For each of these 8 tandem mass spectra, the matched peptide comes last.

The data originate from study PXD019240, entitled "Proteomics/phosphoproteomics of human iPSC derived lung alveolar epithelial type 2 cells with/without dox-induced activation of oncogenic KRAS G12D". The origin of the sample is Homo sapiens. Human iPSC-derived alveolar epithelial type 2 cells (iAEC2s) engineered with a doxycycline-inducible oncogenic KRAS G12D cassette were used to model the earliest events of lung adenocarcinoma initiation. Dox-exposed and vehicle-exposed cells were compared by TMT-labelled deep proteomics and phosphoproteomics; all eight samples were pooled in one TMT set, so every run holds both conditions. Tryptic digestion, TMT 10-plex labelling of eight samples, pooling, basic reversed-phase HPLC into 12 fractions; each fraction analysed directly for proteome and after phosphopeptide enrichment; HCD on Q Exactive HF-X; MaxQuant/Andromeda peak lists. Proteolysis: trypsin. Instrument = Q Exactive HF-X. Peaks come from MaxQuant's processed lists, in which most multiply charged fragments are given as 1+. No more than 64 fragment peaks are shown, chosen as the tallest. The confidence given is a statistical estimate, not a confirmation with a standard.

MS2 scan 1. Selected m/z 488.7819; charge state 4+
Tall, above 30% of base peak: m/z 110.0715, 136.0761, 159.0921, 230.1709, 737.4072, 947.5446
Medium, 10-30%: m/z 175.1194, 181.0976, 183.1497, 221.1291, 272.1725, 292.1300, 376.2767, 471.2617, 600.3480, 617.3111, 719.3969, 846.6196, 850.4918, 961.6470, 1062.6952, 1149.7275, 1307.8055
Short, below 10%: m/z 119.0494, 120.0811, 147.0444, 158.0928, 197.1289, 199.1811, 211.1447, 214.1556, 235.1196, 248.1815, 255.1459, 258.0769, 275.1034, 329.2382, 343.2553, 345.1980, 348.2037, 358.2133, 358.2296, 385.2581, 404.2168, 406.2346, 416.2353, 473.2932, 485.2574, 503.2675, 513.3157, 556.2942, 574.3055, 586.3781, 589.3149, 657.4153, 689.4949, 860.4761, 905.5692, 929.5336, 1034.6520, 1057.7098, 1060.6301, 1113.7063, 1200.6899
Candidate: (tmt)-DASNWSTDK(tmt)LK(tmt)
Assignment confidence: 0.99
Mass error: +0.1 ppm
Explained intensity: 29%
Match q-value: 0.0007
Neutral mass: 1951.098 Da
Order taken from the database: K9-L10
Assigned peaks: y1 (376.28); y3 (846.62); y4 (961.65); y5 (1062.70); y6 (1149.73); b1 (345.20); b2 (416.24); b3 (503.27); b4 (617.31); b3-18 (485.26); a4 (589.31); internal DK(tmt)L (586.38); Imm-W (159.09); whole tag (230.17)

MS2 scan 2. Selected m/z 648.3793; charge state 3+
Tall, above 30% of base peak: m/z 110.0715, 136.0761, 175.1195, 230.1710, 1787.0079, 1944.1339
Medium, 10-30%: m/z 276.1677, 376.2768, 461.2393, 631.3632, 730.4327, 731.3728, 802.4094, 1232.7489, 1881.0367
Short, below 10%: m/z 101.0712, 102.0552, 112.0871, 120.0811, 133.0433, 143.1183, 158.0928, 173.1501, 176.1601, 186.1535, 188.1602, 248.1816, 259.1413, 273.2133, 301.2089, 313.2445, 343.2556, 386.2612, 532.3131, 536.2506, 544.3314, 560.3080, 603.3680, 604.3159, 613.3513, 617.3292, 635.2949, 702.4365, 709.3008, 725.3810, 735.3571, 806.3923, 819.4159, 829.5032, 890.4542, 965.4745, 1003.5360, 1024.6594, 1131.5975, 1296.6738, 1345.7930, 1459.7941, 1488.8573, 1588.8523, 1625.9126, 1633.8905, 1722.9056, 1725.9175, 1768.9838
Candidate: (tmt)-ASSEMALYQK(tmt)K(tmt)
Assignment confidence: 0.90
Mass error: -0.3 ppm
Explained intensity: 28%
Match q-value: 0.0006
Neutral mass: 1942.116 Da
Order taken from the database: S2-E4, Y8-K10
Assigned peaks: y1 (376.28); y4 (1024.66); b1 (301.21); b4 (604.32); b5 (735.36); b6 (806.39); y10-17 (1625.91); a1 (273.21); Imm-Q (101.07); Imm-E (102.06); Imm-Y (136.08); whole tag (230.17)

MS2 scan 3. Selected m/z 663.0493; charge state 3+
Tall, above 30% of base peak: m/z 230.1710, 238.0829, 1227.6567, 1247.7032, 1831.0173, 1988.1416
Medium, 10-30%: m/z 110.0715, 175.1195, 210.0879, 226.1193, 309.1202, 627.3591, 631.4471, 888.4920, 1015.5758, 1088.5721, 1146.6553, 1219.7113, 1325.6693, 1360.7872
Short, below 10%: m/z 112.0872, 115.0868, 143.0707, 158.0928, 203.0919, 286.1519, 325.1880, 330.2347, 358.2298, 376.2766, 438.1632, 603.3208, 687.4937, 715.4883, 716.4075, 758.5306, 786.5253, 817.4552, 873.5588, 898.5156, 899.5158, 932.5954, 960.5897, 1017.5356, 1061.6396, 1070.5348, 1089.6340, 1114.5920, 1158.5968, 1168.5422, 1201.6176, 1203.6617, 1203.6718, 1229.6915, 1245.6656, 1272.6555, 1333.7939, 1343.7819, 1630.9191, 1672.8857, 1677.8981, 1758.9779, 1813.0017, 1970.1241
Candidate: (tmt)-QK(tmt)ASSEGTIPQVQR
Assignment confidence: 0.99
Mass error: -0.2 ppm
Explained intensity: 34%
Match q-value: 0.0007
Neutral mass: 1986.126 Da
Order taken from the database: P10-Q13
Assigned peaks: y1 (175.12); y5 (627.36); y8 (898.52); y10 (1114.59); y11 (1201.62); y12 (1272.66); b1 (358.23); b2 (715.49); b3 (786.53); b4 (873.56); b5 (960.59); b6 (1089.63); b7 (1146.66); b8 (1247.70); b9 (1360.79); y1-17 (158.09); y2-17 (286.15); b8-18 (1229.69); a1 (330.23); a2 (687.49); a3 (758.53); a5 (932.60); a6 (1061.64); a8 (1219.71); internal PQV (325.19); Imm-R-17 (112.09); whole tag (230.17)

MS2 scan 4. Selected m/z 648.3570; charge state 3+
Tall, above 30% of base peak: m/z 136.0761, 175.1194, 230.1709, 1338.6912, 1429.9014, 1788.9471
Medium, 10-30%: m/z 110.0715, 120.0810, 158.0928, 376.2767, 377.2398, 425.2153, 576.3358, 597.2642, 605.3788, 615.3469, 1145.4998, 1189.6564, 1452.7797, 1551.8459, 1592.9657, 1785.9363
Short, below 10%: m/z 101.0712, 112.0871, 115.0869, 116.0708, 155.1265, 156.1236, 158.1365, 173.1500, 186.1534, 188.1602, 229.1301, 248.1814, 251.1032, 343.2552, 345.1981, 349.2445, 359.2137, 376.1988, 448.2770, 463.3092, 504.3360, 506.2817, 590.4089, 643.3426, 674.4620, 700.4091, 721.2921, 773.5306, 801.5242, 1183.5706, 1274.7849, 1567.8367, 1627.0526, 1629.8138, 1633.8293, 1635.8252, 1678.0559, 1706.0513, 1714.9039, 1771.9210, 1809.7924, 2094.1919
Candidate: (tmt)-FQNK(tmt)C(cam)SDIVFAR
Assignment confidence: 0.90
Mass error: -0.5 ppm
Explained intensity: 38%
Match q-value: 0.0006
Neutral mass: 1942.049 Da
Order taken from the database: Q2-D7, I8-A11
Assigned peaks: y1 (175.12); y5 (605.38); b1 (377.24); b7 (1338.69); y1-17 (158.09); y2-17 (229.13); y3-17 (376.20); a1 (349.24); Imm-Q (101.07); Imm-R-17 (112.09); Imm-F (120.08); whole tag (230.17)

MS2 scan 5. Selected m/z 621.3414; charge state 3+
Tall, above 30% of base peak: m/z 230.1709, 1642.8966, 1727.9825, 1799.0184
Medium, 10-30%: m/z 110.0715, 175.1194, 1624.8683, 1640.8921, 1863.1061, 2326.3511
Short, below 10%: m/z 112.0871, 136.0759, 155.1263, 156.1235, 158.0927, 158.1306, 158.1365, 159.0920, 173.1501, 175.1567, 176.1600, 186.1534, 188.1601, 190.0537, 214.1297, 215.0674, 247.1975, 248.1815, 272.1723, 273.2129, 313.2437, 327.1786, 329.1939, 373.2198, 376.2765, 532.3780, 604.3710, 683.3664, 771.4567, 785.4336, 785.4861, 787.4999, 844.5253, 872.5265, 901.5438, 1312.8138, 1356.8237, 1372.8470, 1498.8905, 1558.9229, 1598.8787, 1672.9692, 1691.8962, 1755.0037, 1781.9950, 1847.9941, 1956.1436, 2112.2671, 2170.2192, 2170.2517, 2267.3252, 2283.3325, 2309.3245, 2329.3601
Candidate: (ac)-M(ox)NWNK(tmt)GGPGTK(tmt)R
Assignment confidence: 0.90
Mass error: -0.6 ppm
Explained intensity: 22%
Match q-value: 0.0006
Neutral mass: 1861.002 Da
Order taken from the database: N4-K5, P8-T10
Assigned peaks: y1 (175.12); y2 (532.38); y5 (787.50); y6 (844.53); y7 (901.54); y9 (1372.85); y10 (1558.92); y11 (1672.97); b1 (190.05); y1-17 (158.09); y10-17(2+) (771.46); Imm-R-17 (112.09); Imm-W (159.09); whole tag (230.17)

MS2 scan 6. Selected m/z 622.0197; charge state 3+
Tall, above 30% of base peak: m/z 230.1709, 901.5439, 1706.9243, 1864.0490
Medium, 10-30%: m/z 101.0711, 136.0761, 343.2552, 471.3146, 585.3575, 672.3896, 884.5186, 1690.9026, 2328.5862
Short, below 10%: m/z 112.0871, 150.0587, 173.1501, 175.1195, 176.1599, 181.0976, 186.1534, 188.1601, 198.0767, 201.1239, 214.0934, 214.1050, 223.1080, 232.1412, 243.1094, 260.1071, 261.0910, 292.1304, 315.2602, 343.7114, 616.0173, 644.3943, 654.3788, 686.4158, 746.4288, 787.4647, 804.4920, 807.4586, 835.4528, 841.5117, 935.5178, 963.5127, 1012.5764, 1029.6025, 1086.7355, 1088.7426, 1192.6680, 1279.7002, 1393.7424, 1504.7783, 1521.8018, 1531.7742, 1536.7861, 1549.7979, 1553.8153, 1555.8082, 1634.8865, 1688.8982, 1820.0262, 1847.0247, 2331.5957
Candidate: (tmt)-LQNSYQPTNK(tmt)GR
Assignment confidence: 0.99
Mass error: +0.2 ppm
Explained intensity: 66%
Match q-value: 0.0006
Neutral mass: 1863.037 Da
Order taken from the database: T8-K10
Assigned peaks: y1 (175.12); y2 (232.14); y5 (804.49); y6 (901.54); y7 (1029.60); y8 (1192.67); y9 (1279.70); y10 (1393.74); y11 (1521.80); b1 (343.26); b2 (471.31); b3 (585.36); b4 (672.39); b5 (835.45); b6 (963.51); y4-17 (686.42); y4-17(2+) (343.71); y5-17 (787.46); y6-17 (884.52); y7-17 (1012.58); y11-17 (1504.78); b4-18 (654.38); a1 (315.26); a4 (644.39); a5 (807.46); a6 (935.52); precursor-18(3+) (616.02); precursor (1864.05); Imm-Q (101.07); Imm-R-17 (112.09); Imm-Y (136.08); whole tag (230.17)

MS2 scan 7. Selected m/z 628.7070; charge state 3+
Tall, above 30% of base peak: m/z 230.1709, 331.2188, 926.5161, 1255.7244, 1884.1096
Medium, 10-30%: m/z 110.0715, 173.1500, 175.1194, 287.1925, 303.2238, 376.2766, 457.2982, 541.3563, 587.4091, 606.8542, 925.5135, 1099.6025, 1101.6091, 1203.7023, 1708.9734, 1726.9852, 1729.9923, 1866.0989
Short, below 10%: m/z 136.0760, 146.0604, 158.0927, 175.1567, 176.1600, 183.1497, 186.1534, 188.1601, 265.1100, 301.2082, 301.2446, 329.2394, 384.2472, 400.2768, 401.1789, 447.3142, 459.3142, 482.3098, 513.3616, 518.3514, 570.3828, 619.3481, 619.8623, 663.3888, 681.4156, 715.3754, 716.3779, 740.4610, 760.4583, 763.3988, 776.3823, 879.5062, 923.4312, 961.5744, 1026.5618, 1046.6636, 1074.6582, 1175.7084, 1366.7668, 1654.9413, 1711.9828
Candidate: (tmt)-EK(tmt)STGLEYAAK(tmt)
Assignment confidence: 0.90
Mass error: +1.0 ppm
Explained intensity: 30%
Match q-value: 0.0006
Neutral mass: 1883.099 Da
Order taken from the database: E1-G5
Assigned peaks: y1 (376.28); y2 (447.31); y3 (518.35); y4 (681.42); b5 (961.57); b6 (1074.66); b7 (1203.70); b8 (1366.77); a1 (331.22); a6 (1046.66); a7 (1175.71); precursor (1884.11); Imm-Y (136.08); whole tag (230.17)

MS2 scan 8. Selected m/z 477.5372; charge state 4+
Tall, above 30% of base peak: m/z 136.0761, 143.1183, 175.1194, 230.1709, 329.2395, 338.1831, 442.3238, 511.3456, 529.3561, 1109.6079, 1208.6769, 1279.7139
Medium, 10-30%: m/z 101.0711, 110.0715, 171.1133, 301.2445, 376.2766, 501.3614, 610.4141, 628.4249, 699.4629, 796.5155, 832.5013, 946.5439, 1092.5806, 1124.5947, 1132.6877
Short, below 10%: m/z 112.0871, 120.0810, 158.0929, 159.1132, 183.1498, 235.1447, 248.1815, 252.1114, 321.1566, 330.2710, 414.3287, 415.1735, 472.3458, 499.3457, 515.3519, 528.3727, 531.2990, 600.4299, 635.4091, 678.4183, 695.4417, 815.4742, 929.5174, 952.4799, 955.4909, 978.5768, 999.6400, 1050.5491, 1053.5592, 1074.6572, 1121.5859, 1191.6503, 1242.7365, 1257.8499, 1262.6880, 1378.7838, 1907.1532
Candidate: (tmt)-VLSVAVYNHYK(tmt)R
Assignment confidence: 0.99
Mass error: +0.1 ppm
Explained intensity: 77%
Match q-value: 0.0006
Neutral mass: 1906.120 Da
Order taken from the database: Y10-K11
Assigned peaks: y1 (175.12); y3 (695.44); y4 (832.50); y5 (946.54); y6 (1109.61); y7 (1208.68); y8 (1279.71); y9 (1378.78); b1 (329.24); b2 (442.32); b3 (529.36); b4 (628.42); b5 (699.46); y1-17 (158.09); y2-17 (515.35); y3-17 (678.42); y4-17 (815.47); y5-17 (929.52); y6-17 (1092.58); y7-17 (1191.65); y8-17 (1262.69); b3-18 (511.35); b4-18 (610.41); a1 (301.24); a2 (414.33); a3 (501.36); a4 (600.43); internal VA-28 (143.12); internal VA (171.11); internal NH (252.11); internal YNH (415.17); Imm-H (110.07); Imm-R-17 (112.09); Imm-Y (136.08); whole tag (230.17)